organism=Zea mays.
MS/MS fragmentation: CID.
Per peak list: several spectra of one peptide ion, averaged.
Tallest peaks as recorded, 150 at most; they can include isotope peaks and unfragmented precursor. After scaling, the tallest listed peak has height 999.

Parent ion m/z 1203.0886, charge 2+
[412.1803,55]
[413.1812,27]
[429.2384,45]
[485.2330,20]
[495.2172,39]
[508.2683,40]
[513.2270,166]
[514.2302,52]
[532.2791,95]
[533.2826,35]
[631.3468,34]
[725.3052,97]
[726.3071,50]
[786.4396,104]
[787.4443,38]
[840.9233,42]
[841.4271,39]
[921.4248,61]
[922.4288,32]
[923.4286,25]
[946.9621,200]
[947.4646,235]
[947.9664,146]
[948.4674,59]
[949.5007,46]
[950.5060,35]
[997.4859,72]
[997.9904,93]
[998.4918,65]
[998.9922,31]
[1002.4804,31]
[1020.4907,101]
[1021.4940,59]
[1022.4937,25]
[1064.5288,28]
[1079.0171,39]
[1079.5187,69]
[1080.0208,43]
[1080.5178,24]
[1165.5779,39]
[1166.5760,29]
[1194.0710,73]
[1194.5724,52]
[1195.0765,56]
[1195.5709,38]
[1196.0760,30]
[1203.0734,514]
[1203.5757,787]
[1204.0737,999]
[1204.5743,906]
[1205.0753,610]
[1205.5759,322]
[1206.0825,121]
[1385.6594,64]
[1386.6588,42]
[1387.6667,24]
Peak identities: 412.1803 b3, 413.1812 b3 isotope, 429.2384 y4, 485.2330 a4, 495.2172 b4-H2O, 508.2683 internal PDPVV, 513.2270 b4, 514.2302 b4 isotope, 725.3052 b6, 726.3071 b6 isotope, 786.4396 y7, 787.4443 y7 isotope, 840.9233 y15++, 841.4271 y15++ isotope, 921.4248 b8, 922.4288 b8 isotope, 923.4286 b8 2nd isotope, 946.9621 y17++, 947.4646 y17++ isotope, 947.9664 y17++ 2nd isotope, 948.4674 y17++ 3rd isotope, 949.5007 y8, 950.5060 y8 isotope, 997.4859 y18++, 997.9904 y18++ isotope, 998.4918 y18++ 2nd isotope, 998.9922 y18++ 3rd isotope, 1002.4804 b9-H2O, 1020.4907 b9, 1021.4940 b9 isotope, 1022.4937 b9 2nd isotope, 1064.5288 y9, 1079.0171 y19++, 1079.5187 y19++ isotope, 1080.0208 y19++ 2nd isotope, 1080.5178 y19++ 3rd isotope, 1165.5779 y10, 1166.5760 y10 isotope, 1194.0710 p-H2O++, 1194.5724 p-H2O++ isotope, 1195.0765 p-H2O++ 2nd isotope, 1195.5709 p-H2O++ 3rd isotope, 1203.0734 p++, 1203.5757 p++ isotope, 1204.0737 p++ 2nd isotope, 1204.5743 p++ 3rd isotope, 1385.6594 y12, 1386.6588 y12 isotope, 1387.6667 y12 2nd isotope
Top candidate: TFYTPDPVVGYTDYPFLGQPK 99%
PTMs: none | Chemical formula: C116H161N23O33 | Monoisotopic mass: 2404.1627 Da | Share of listed intensity explained: 83% | Cleavages seen: 11 of 20 | Residues the ladder does not order: T1-F2, P5-D6, P7-V8, G10-Y11, P15-L17, G18-K21